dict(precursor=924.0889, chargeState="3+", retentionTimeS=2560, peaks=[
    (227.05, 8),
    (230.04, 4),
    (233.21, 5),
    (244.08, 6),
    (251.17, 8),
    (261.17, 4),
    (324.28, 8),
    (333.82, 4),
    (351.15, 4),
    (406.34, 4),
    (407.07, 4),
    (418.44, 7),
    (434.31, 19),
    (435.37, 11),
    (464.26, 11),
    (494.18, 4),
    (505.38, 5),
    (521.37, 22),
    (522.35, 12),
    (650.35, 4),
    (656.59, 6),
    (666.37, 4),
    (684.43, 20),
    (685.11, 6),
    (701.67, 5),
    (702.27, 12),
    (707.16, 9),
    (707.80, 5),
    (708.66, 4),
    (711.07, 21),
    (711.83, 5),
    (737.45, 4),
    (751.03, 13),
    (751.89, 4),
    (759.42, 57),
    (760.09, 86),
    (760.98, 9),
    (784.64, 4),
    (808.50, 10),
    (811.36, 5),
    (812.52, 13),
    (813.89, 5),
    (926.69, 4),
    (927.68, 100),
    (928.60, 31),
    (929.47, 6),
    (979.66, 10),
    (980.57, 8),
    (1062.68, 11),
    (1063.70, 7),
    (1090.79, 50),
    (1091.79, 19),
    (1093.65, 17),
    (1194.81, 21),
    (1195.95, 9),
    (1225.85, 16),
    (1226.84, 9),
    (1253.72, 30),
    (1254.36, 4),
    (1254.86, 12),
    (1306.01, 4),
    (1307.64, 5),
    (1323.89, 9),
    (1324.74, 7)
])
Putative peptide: [TMTpro]-ESYQDYYPPETNGNTGGASPYR, 0.99
Formula: C115[13C]7H173N29[15N]2O43; Calculated mass: 2769.2479 Da; Intensity explained: 59%; Bonds covered: 15 of 21; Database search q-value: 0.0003; Species: Mus musculus; Precursor neutral mass: 2769.245 Da
Interpreted peaks: 435.37 is y3 | 522.35 is y4 | 650.35 is y6 | 808.50 is y8 | 979.66 is y10 | 1093.65 is y11 | 1194.81 is y12 | 711.07 is y14^2 | 759.42 is y15^2 | 434.31 is b1 | 521.37 is b2 | 684.43 is b3 | 812.52 is b4 | 927.68 is b5 | 1090.79 is b6 | 1253.72 is b7 | 505.38 is y4-17 | 666.37 is b3-18 | 406.34 is a1 | 1062.68 is a6 | 928.60 is b5 isotope | 1091.79 is b6 isotope | 1195.95 is y12 isotope

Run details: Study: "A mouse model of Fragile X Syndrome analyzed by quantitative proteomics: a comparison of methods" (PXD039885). The sample was taken from Mus musculus. The sample: material: cerebellum; tmt mix: wild type and Fmr1 knockout. Proteolytic enzyme: trypsin. Peptides were fragmented with HCD and the spectra were recorded on Orbitrap Eclipse. Expect fragment mass errors of up to 0.5 m/z.